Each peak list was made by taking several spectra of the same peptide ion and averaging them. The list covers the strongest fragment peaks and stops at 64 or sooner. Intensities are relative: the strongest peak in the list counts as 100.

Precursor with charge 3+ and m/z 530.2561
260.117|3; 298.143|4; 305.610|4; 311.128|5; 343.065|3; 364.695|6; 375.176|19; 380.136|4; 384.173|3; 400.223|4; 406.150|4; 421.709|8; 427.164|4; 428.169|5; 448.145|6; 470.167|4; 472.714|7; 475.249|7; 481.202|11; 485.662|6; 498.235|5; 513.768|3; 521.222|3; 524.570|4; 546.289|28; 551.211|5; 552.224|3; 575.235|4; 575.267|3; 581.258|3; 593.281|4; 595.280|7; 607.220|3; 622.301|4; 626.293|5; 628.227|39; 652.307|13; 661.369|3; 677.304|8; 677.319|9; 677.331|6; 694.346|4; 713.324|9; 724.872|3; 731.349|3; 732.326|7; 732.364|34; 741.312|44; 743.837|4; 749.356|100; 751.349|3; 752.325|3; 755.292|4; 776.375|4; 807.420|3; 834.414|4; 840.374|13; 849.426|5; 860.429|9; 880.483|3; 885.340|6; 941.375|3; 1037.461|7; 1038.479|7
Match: HVDEM[+15.9949]IVPGPHGER
Assignment confidence: 0.99
Mods: oxidation on M5; Theoretical neutral mass: 1587.7464 Da; Share of listed intensity explained: 52%; Residues whose order the peaks leave open: H1-E4, H11-R14
Annotated peaks:
260.117|3 ?; 298.143|4 y5++; 305.610|4 b5-H2O++; 311.128|5 ?; 343.065|3 ?; 364.695|6 ?; 375.176|19 y7++; 380.136|4 ?; 384.173|3 ?; 400.223|4 ?; 406.150|4 ?; 421.709|8 ?; 427.164|4 ?; 428.169|5 ?; 448.145|6 ?; 470.167|4 ?; 472.714|7 ?; 475.249|7 ?; 481.202|11 b4; 485.662|6 ?; 498.235|5 y4; 513.768|3 ?; 521.222|3 ?; 524.570|4 precursor-NH3+++; 546.289|28 ?; 551.211|5 ?; 552.224|3 ?; 575.235|4 ?; 575.267|3 ?; 581.258|3 ?; 593.281|4 ?; 595.280|7 y5; 607.220|3 ?; 622.301|4 ?; 626.293|5 ?; 628.227|39 b5; 652.307|13 y6; 661.369|3 ?; 677.304|8 ?; 677.319|9 b6-CH4SO; 677.331|6 ?; 694.346|4 ?; 713.324|9 a6; 724.872|3 ?; 731.349|3 y7-H2O; 732.326|7 y7-NH3; 732.364|34 ?; 741.312|44 b6; 743.837|4 ?; 749.356|100 y7; 751.349|3 ?; 752.325|3 ?; 755.292|4 ?; 776.375|4 b7-CH4SO; 807.420|3 ?; 834.414|4 ?; 840.374|13 b7; 849.426|5 ?; 860.429|9 ?; 880.483|3 ?; 885.340|6 ?; 941.375|3 ?; 1037.461|7 ?; 1038.479|7 ?

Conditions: Derived from Zea mays. Fragmentation type: CID.